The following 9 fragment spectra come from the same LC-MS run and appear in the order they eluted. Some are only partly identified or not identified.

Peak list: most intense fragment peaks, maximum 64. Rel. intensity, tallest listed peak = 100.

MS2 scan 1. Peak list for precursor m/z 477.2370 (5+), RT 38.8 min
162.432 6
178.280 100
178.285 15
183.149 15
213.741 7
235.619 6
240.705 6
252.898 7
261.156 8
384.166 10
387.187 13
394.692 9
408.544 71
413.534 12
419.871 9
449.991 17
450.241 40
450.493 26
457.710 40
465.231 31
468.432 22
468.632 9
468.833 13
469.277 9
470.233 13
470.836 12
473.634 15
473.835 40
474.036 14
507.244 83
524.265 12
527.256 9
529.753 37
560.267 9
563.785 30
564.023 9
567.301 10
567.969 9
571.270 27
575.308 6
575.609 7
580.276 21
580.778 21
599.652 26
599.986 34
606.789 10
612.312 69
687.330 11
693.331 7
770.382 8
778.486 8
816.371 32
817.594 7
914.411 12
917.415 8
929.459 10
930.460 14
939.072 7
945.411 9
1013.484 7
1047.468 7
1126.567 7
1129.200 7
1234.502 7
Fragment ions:
- y2 +NK, 261.156
- y4 +EH, 527.256
- y7 +SYH, 914.411
- y7++, 457.710
- y8 +V, 1013.484
- y8++, 507.244
- y9 +L, 1126.567
- y9++, 563.785
- y10++ +P, 612.312
- y10+++, 408.544
- b4, 524.265
- b5 +Y, 687.330
- b6 +E, 816.371
- b7 +I, 929.459
- b7++, 465.231
- b8++ +E, 529.753
- b9++ +T, 580.276
- b9-H2O++, 571.270
- precursor-H2O^5, 473.634
- precursor-NH3^5, 473.835
- precursor-NH3^5 M+1, 474.036
- b9++ M+1, 580.778
ID: LC[+71.0371]HVYEIETPLVSYHEHNK, 90%
Protein's organism: Bacillus subtilis

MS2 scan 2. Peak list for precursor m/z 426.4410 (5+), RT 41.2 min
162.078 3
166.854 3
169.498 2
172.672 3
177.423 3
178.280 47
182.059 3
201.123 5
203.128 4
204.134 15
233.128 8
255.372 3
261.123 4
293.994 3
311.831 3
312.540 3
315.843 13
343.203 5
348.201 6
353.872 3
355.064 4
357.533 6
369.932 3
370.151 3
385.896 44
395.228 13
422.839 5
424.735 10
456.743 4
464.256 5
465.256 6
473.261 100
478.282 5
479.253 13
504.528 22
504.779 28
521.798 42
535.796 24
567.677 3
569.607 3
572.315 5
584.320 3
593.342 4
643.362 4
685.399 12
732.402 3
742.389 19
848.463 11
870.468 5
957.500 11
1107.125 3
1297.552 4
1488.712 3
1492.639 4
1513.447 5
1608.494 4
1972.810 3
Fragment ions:
- y2 +GK, 204.134
- y5 +RPD, 572.315
- y6 +L, 685.399
- y6++, 343.203
- y7 +Y, 848.463
- y7++, 424.735
- y8++ +P, 473.261
- y8+++, 315.843
- y16+++, 643.362
- b2 +LS, 201.123
- b8, 957.500
- b8++, 479.253
- b9++ +I, 535.796
- b9+++, 357.533
- b10+++ +L, 395.228
- y8-H2O++, 464.256
- precursor-H2O^5, 422.839
- internal PY-CO, 233.128
- internal PY, 261.123
- internal PYLRPD, 742.389
ID: LSEVRKEDILPYLRPDGK, 90%
Protein's organism: Bacillus subtilis

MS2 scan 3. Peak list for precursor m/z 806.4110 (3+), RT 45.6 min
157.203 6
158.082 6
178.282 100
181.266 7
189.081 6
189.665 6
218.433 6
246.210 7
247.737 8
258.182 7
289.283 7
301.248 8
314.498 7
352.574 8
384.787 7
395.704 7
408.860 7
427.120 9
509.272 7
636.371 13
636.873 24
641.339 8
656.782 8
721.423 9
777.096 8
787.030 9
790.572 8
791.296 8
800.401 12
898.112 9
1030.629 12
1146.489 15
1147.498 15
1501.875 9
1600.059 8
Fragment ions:
- y6, 721.423
- y9 +PLV, 1030.629
- y12++ +PSG, 636.371
- b10, 1146.489
- b12-H2O++, 656.782
- precursor-H2O+++, 800.401
- b10 M+1, 1147.498
ID: KDKESDEDQAPSGPLVIGYQIK, 60%

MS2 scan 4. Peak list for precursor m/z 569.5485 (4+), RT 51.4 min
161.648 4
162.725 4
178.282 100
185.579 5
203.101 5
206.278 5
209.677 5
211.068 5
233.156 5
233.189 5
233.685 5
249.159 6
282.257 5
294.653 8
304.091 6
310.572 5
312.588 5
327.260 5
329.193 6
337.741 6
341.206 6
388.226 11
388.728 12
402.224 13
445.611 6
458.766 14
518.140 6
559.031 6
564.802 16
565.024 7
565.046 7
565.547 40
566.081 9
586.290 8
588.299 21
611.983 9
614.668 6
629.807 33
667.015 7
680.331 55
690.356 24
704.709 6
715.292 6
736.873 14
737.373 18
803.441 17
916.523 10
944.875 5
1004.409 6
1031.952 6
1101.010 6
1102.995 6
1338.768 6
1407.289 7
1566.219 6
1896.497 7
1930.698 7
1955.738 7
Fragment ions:
- y6, 588.299
- y6++, 294.653
- y11++, 586.290
- y12++ +S, 629.807
- y13++ +T, 680.331
- y14++ +L, 736.873
- y18+++, 667.015
- y19+++ +L, 704.709
- b5, 690.356
- b6 +L, 803.441
- b6++, 402.224
- b7 +L, 916.523
- b7++, 458.766
- a2, 249.159
- precursor-H2O++++, 565.046
- y14++ M+1, 737.373
ID: YLRQELLTSFEAHVPASEGK, 90%
Protein's organism: Bacillus subtilis

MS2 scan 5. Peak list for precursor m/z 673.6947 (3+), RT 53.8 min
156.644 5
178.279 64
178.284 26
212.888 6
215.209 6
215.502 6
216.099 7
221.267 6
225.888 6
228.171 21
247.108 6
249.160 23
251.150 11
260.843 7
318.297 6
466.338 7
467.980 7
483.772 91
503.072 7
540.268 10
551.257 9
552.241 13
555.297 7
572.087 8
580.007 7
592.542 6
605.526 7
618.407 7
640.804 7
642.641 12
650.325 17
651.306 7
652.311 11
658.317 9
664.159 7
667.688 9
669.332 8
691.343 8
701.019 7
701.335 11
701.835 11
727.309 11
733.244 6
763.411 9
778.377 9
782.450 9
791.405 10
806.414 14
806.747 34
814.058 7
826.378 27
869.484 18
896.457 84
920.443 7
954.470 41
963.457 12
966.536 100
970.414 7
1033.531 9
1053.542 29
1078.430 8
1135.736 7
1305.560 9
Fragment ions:
- y8, 782.450
- y9 +S, 869.484
- y10 +P, 966.536
- y10++, 483.772
- y17++, 896.457
- b2 +VK, 228.171
- b7, 791.405
- b8 +Y, 954.470
- b9 +V, 1053.542
- a7, 763.411
- precursor-H2O+++, 667.688
- internal PGDFFY, 727.309
ID: VKPGDFFYVPSGTVHAIGK, 90%
Protein's organism: Bacillus subtilis

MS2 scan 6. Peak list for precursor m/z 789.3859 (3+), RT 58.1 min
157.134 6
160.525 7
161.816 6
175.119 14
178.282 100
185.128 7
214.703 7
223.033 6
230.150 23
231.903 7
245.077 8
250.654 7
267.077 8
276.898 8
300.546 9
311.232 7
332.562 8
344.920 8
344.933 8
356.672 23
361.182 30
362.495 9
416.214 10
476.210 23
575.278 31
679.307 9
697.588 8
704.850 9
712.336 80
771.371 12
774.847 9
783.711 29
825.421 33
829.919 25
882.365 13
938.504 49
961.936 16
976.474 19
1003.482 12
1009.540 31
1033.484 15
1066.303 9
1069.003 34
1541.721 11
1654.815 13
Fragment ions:
- y1 +R, 175.119
- y3 +GE, 361.182
- y4 +D, 476.210
- y5 +V, 575.278
- y6 +H, 712.336
- y6++, 356.672
- y7 +I, 825.421
- y8 +L, 938.504
- y9 +A, 1009.540
- y14++, 829.919
- y17++ +DEY, 1033.484
- y18++ +A, 1069.003
- b2 +TK, 230.150
- b4 +AD, 416.214
- b7 +EYC[+71.0371], 882.365
- b11++, 679.307
- b13 +AL, 1541.721
- b13++, 771.371
- b14 +I, 1654.815
- b17++ +HVD, 1003.482
- precursor-NH3+++, 783.711
- internal LA-CO, 157.134
- internal LA, 185.128
- internal DE, 245.077
ID: TKADEYC[+71.0371]FTNLALIHVDGER, 90%
Protein's organism: Bacillus subtilis

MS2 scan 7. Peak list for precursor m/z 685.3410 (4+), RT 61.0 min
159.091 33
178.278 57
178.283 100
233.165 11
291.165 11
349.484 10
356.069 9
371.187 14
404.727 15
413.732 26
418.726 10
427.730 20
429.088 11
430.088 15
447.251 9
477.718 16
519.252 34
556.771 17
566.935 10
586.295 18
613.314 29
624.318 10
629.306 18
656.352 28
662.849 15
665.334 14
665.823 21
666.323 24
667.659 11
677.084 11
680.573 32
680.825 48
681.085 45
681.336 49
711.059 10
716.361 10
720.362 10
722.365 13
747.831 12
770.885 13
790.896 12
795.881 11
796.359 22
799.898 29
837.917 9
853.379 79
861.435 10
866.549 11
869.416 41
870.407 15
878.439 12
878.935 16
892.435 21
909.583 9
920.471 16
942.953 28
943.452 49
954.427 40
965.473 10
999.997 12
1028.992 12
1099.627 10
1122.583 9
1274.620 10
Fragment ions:
- y3 +SGK, 291.165
- y12++, 665.823
- y13++ +I, 722.365
- y14++ +M[+15.9949], 795.881
- y16++ +FF, 942.953
- b7++, 371.187
- b8++ +L, 427.730
- b15++, 878.935
- b15+++, 586.295
- b8-H2O++, 418.726
- b17-H2O++, 999.997
- precursor-NH3++++, 681.085
- y12++ M+1, 666.323
- precursor-NH3++++ M+1, 681.336
- y16++ M+1, 943.452
ID: HTKPGGYLFFM[+15.9949]IPNHLFESSQSGK, 90%
Protein's organism: Bacillus subtilis

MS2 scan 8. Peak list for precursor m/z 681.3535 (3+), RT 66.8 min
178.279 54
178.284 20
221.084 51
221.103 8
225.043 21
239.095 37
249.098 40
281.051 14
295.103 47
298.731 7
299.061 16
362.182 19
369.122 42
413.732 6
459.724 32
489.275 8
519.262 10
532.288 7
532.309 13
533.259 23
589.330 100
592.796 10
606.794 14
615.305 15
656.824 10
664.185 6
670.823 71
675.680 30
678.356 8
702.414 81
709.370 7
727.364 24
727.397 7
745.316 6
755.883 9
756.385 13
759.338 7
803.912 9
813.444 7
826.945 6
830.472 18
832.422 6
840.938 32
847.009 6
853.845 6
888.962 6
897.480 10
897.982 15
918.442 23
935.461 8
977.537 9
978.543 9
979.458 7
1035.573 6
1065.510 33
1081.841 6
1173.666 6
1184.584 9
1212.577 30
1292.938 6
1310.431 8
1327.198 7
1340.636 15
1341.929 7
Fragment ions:
- y5, 532.309
- y6 +G, 589.330
- y7 +L, 702.414
- y8 +Q, 830.472
- y9 +F, 977.537
- y9++, 489.275
- y15++, 840.938
- y16++ +I, 897.480
- b2 +[-17.0265]-QH, 249.098
- b3 +I, 362.182
- b5 +GI, 532.288
- b8 +RDD, 918.442
- b8++, 459.724
- b9 +F, 1065.510
- b9++, 533.259
- b10 +F, 1212.577
- b10++, 606.794
- b11 +Q, 1340.636
- b11++, 670.823
- b12++ +L, 727.364
- y8-NH3, 813.444
- y14-NH3++, 803.912
- y15-NH3++, 832.422
- y16-NH3++, 888.962
- a2, 221.103
- a10, 1184.584
- precursor-NH3+++, 675.680
- y16++ M+1, 897.982
- y9 M+1, 978.543
ID: [-17.0265]-QHIGIRDDFFQLGGQSLK, 99%
Protein's organism: Bacillus subtilis

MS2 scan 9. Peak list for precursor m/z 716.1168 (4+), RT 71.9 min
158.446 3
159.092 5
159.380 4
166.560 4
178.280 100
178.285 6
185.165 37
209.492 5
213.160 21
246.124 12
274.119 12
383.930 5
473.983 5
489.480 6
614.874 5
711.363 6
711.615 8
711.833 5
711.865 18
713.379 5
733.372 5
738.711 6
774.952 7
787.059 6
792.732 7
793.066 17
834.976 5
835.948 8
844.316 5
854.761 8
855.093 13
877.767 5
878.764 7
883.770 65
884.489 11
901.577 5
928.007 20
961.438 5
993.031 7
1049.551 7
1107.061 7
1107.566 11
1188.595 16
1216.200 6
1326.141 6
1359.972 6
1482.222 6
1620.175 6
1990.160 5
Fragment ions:
- y16++, 884.489
- y17++ +S, 928.007
- y19++ +NE, 1049.551
- y20++ +D, 1107.061
- y21++ +Y, 1188.595
- y21+++, 792.732
- y22+++ +W, 854.761
- y23+++ +S, 883.770
- b2 +VI, 213.160
- a2, 185.165
- precursor-H2O++++, 711.615
- precursor-NH3++++, 711.865
- internal SW-CO, 246.124
- internal SW, 274.119
- immonium W, 159.092
- y21+++ M+1, 793.066
- y22+++ M+1, 855.093
- y20++ M+1, 1107.566
ID: VISWYDNESGYSNRVVDLAAYIAKK, 90%
Protein's organism: Bacillus subtilis

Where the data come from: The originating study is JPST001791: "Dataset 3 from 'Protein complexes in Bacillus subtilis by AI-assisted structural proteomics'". Sample source (organism): Bacillus subtilis subsp. subtilis str. 168. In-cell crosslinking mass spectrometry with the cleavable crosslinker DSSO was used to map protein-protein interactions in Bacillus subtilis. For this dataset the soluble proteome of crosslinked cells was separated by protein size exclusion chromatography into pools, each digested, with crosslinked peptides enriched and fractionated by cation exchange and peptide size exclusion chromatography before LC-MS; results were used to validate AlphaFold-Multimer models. Cells crosslinked in suspension with DSSO, lysed; soluble proteome fractionated by protein SEC into pools; tryptic digestion; crosslinked peptides enriched by SCX and separated by peptide SEC; Orbitrap Fusion Lumos or Q Exactive HF LC-MS/MS. The sample was digested using trypsin. The instrument used was Orbitrap Fusion Lumos.